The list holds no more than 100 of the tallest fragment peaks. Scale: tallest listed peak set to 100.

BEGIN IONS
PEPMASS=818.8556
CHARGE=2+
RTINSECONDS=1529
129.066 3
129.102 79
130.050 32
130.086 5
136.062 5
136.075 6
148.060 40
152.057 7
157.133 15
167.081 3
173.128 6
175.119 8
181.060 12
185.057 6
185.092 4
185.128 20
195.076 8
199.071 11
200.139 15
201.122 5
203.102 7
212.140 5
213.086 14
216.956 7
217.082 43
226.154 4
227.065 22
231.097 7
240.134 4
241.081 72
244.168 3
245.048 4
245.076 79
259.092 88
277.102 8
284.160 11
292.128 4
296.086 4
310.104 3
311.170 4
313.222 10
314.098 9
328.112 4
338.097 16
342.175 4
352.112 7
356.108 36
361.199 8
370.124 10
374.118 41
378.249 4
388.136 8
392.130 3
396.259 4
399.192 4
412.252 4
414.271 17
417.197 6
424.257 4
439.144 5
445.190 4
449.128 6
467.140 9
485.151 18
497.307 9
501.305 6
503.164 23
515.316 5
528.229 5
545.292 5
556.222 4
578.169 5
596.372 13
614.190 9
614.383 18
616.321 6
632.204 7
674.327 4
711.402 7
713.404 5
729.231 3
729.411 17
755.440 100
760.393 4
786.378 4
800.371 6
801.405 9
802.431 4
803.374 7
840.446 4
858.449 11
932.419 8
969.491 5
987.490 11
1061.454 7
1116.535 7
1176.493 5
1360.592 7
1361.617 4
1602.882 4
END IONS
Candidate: IAKTTVDEEEEDEE - confident
Modified residues: none | Chemical formula: C66H105N15O33 | Precursor error: -2.0 ppm | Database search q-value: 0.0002 | Observed mass: 1635.697 Da
Fragment matches: 130.05 y1-18; 148.06 y1; 157.13 a2; 185.13 b2; 259.09 y2-18; 277.10 y2; 313.22 b3; 370.12 internal EEE-18; 374.12 y3-18; 388.14 internal EEE; 392.13 y3; 396.26 b4-18; 414.27 b4; 417.20 internal TTVD; 445.19 internal TVDE; 497.31 b5-18; 503.16 y4-18; 515.32 b5; 596.37 b6-18; 614.38 b6; 632.20 y5-18; 711.40 b7-18; 729.41 b7; 840.45 b8-18; 858.45 b8; 969.49 b9-18; 987.49 b9; 1116.54 b10; 1360.59 b12

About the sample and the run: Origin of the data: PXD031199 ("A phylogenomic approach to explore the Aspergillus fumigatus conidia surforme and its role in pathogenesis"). Sample conditions: material: conidial surface peptides (trypsin shaving); medium: potato dextrose agar. Proteolysis: trypsin. Analysis was carried out on Q Exactive HF.